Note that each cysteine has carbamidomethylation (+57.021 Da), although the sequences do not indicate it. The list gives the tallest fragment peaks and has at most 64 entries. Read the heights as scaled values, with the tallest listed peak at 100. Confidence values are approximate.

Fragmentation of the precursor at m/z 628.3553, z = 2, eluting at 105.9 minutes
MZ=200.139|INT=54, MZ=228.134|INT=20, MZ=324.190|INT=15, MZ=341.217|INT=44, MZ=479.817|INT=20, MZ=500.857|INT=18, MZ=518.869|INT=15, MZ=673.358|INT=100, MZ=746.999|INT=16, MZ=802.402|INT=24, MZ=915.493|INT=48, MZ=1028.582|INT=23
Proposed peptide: NLLLQVLDDGR - 70%
Measured neutral mass: 1254.696 Da
Assigned peaks: y7 802.40; y8 +L 915.49; y9 +L 1028.58; b2 +NL 228.13; b3 +L 341.22; b3-NH3 324.19; a2 200.14

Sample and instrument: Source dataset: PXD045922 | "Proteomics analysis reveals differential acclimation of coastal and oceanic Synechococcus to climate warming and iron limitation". The sample: organism: Synechococcus sp; material: cells; medium: Aquil synthetic seawater. Enzyme used for proteolysis: trypsin. The spectra were recorded on Q Exactive.